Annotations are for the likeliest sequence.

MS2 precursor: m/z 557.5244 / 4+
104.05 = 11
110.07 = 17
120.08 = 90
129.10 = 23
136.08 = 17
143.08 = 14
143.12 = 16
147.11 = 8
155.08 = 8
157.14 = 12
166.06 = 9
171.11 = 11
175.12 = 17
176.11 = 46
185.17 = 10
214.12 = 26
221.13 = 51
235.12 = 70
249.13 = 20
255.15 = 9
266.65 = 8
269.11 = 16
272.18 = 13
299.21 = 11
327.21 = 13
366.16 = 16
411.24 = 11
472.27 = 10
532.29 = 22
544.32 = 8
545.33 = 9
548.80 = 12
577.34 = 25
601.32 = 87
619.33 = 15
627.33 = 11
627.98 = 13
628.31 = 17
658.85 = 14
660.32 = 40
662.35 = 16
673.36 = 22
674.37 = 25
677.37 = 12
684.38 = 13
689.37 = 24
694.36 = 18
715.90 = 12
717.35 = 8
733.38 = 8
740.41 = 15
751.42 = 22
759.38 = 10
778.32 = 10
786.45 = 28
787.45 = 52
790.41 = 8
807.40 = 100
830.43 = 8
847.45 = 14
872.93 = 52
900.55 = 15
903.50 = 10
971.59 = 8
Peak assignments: 175.12 [y1], 272.18 [y2], 532.29 [y4], 266.65 [y4^2], 619.33 [y5], 601.32 [y10^2], 658.85 [y11^2], 694.36 [y12^2], 807.40 [y14^2], 872.93 [y15^2], 627.98 [y16^3], 660.32 [y17^3], 249.13 [b2], 255.15 [y2-17], 221.13 [a2], 235.12 [internal PH], 269.11 [internal HM], 366.16 [internal PHM], 104.05 [Imm-M], 110.07 [Imm-H], 120.08 [Imm-F], 136.08 [Imm-Y], 628.31 [y16^3 isotope]
Hits:
* FTPHMPEADLRSPESPYPR - 99%
Calculated monoisotopic mass: 2226.0528 Da
Error: +7.0 ppm
Backbone bonds with an ion: 11 of 18
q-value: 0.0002
Protein: Pyruvate carboxylase (C3Y92_12890, A0A4P6HN69)
Precursor neutral mass: 2226.068 Da
Order not fixed by the main ion series: F1-T2, P6-E7, L10-E14, P16-Y17
Probable co-eluting peptide: AAAILELQQR, 2+, precursor 556.83. Ions: 143.08 [b2], 214.12 [b3], 327.21 [b4], 544.32 [y4], 786.45 [y6]

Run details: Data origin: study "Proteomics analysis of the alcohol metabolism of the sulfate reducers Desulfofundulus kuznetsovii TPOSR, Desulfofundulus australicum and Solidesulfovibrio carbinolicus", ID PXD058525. Sample conditions: material: cells; genotype: wild type; treatment: electron donor: ethanol; dose: 20 mM; medium: sulfate basal medium with cobalt and vitamin B12; time: mid-exponential phase. Peptides were produced with trypsin as the protease. The mass spectrometer used was Orbitrap Exploris 480, with HCD as the fragmentation method.